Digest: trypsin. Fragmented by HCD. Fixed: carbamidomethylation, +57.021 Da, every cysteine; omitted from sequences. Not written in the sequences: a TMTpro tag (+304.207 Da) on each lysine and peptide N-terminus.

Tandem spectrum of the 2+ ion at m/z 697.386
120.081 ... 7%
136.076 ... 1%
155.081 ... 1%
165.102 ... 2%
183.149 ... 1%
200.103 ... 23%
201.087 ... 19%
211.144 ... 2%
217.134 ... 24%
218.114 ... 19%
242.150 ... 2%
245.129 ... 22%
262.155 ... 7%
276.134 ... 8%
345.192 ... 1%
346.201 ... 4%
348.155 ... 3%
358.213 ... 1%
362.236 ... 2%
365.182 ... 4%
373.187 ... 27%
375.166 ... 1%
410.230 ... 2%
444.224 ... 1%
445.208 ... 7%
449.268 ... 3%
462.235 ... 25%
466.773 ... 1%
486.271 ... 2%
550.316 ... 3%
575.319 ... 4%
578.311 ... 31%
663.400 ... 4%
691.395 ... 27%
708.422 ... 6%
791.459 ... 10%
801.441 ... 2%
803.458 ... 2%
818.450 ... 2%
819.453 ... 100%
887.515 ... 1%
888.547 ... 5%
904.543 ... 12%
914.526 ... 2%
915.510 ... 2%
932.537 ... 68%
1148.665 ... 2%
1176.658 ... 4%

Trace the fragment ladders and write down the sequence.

The neutral mass of the precursor (m/z 697.386, 2+) is 1392.757 Da.

y series, C-terminal residue first, counted from water plus a proton (19.018):
y2 218.114: +199.096 = a gap that fits A + Q (order open)
y3 365.182: +147.068 = F
y4 462.235: +97.053 = P
y5 575.319: +113.084 = L/I
Delta (MH+ - last y): 818.45 = unidentified residues

b fragments, read from the N-terminus, starting with one proton (1.007):
b1 362.236: +361.229 = G with the terminal +304.21
b2 449.268: +87.032 = S
b3 578.311: +129.043 = E
b4 691.395: +113.084 = L/I
b5 819.453: +128.058 = Q
b6 932.537: +113.084 = L/I
b8 1176.658: +244.121 = a gap that fits F + P, or L/I + M (order open)
Between the last b ion and the whole peptide (MH+ - H2O): 199.10 = a gap that fits A + Q (order open)

What the steps support is GSELQLPF<199.096>; they leave the rest open. Any L could be I.

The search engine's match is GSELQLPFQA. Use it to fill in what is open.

199.096: QA, 199.096 by calculation
Calculated mass 1392.757 Da; observed 1392.757 Da.

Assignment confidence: very strong
Ion assignments: 120.081 imm. F, 183.149 internal LP-CO, 200.103 y(2)-H2O, 201.087 y(2)-NH3, 211.144 internal LP, 217.134 internal PF-CO, 218.114 y(2), 242.150 internal LQ, 245.129 internal PF, 276.134 internal FQ, 348.155 y(3)-NH3, 358.213 internal LPF, 362.236 b(1), 365.182 y(3), 373.187 internal PFQ, 444.224 y(4)-H2O, 445.208 y(4)-NH3, 449.268 b(2), 462.235 y(4), 486.271 internal QLPF, 550.316 a(3), 575.319 y(5), 578.311 b(3), 663.400 a(4), 691.395 b(4), 791.459 a(5), 801.441 b(5)-H2O, 819.453 b(5), 904.543 a(6), 914.526 b(6)-H2O, 915.510 b(6)-NH3, 932.537 b(6), 1148.665 a(8), 1176.658 b(8)